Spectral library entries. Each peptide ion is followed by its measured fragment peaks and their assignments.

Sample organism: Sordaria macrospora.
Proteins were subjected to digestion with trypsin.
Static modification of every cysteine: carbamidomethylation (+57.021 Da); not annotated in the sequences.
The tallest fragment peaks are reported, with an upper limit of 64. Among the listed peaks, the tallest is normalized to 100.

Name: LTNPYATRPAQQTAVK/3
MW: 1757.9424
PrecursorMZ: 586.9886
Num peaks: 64
125.106 2
129.102 14 y1-H2O
130.086 8 y1-NH3
136.076 5 immonium Y
142.123 11
147.113 17 y1
152.107 8
169.134 3
187.144 23 a2
197.128 14 b2-H2O
197.259 3
198.087 2 int TN-H2O
215.139 14 b2
216.098 5 int TN
233.129 8 int PY-CO
246.182 10 y2
261.125 2 int PY
271.108 6
311.171 11 b3-H2O
317.219 5 y3
357.154 2
358.141 2
375.166 2 int NPY
418.266 5 y4
468.732 2
477.595 7 y13 3+
493.263 2
504.260 6
548.779 6
557.785 4
589.308 4 int PYATR
593.308 2
641.318 2
642.832 2
667.363 13 y12 2+
703.350 2
755.382 2
764.402 4 y14-NH3 2+
823.428 11 y15 2+
823.943 2
828.916 5
836.427 2
842.467 6 y8
854.448 2
916.434 2
925.497 2
1013.511 2
1024.560 2
1088.533 2
1099.619 11 y10
1114.553 2
1157.600 3
1167.597 6
1170.645 37 y11
1185.591 7
1256.663 5
1284.657 7
1299.631 5
1398.724 2
1412.739 4
1416.703 2
1430.777 100 y13
1544.814 42 y14
1796.155 2
Estimated confidence: near certain, 99%

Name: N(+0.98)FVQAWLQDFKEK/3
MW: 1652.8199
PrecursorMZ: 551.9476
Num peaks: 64
117.101 7
120.081 43 immonium F
126.465 2
126.484 2
129.102 17 y1-H2O
130.065 10
130.086 1 y1-NH3
132.081 3
147.113 3 y1
155.081 4
159.092 22 immonium W
172.108 4 int QA-CO
182.092 2
189.102 3
200.102 4 int QA
211.107 4
218.082 8
219.149 2
228.134 21 int VQ
232.112 2
235.107 100 a2
240.099 3
240.130 2
258.123 7 int AW
258.149 1 y2-H2O
263.103 35 b2
272.175 3
276.158 6 y2
299.170 11 int VQA
316.164 2
317.149 3
326.172 2
354.166 4
357.177 2 int LQD
362.174 2 b3
369.156 7
371.203 2
373.165 8
386.181 5 int QAW
404.251 6 y3
425.201 2
433.185 3
489.176 3
495.254 2
504.249 2 int LQDF
561.265 2 b5
637.825 2 y10-H2O 2+
666.345 19 y5
744.375 3
745.393 1
747.333 2 b6
777.383 14 y6-NH3
794.407 16 y6
795.401 8
907.490 25 y7
1019.502 2
1037.522 2
1093.554 9 y8
1094.573 14
1147.603 2
1164.590 7 y9
1165.601 19
1275.644 13 y10-NH3
1616.886 2
Estimated confidence: near certain, 98%

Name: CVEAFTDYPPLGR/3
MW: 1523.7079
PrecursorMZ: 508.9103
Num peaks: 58
119.050 3
120.081 14 immonium F
133.043 4 a1
136.076 67 immonium Y
141.102 1
169.097 2
175.119 5 y1
183.149 3 int PL-CO
197.228 2
199.071 1 int TD-H2O
201.087 2 int EA
211.144 2 int PL
215.085 2
217.082 2 int TD
219.113 1 int AF
221.642 3 y4 2+
231.112 1
232.112 14 a2
232.139 3 y2
233.128 2
251.103 2
260.107 11 b2
300.155 2 int VEA
334.138 1
345.224 3 y3
345.652 2
346.139 2 int FTD-H2O
348.157 1 int EAF
364.148 2 int FTD
369.176 2
382.246 3
383.228 5
389.149 17 b3
413.181 2
417.175 1
424.267 3 y4-H2O
425.250 4 y4-NH3
432.190 1 a4
442.277 71 y4
460.186 21 b4
479.296 5
516.246 2
521.319 3
522.304 4 y5-NH3
539.330 100 y5
546.220 1
562.230 1
564.232 3
579.259 4 a5
607.255 5 b5
690.290 2 b6-H2O
702.393 10 y6
751.266 1
805.318 4 b7-H2O
817.418 4 y7
822.299 1
823.323 5 b7
919.355 3
Estimated confidence: near certain, 99%